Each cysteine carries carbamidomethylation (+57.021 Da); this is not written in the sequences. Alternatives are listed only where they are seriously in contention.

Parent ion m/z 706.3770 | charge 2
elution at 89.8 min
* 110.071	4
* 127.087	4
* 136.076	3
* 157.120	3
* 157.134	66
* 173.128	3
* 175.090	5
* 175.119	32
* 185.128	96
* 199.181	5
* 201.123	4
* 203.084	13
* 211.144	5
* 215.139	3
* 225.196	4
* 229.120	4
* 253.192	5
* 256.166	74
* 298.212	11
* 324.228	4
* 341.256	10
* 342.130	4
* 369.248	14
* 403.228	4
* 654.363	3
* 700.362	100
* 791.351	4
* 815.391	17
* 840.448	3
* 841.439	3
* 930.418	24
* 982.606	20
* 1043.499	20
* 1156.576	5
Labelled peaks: 175.12 y1 +R, 403.23 y3 +LD, 700.36 y6 +PAE, 815.39 y7 +D, 930.42 y8 +D, 1043.50 y9 +L, 1156.58 y10 +L, 185.13 b2 +AL, 256.17 b3 +A, 369.25 b4 +L, 157.13 a2, 341.26 a4, 201.12 internal LD-CO, 229.12 internal LD, 298.21 internal LAL
Proposed peptide: ALALLDDPAELDR (near certain)
Modified residues: none
Formula: C61H102N16O22
Measured neutral mass: 1410.739 Da

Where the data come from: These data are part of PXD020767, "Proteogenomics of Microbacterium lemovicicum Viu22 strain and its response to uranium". Sample source (organism): Microbacterium sp. LEw-1055. Experimental condition: strain: Viu22. Peptides were produced with trypsin as the protease. For these measurements the instrument was Q Exactive HF.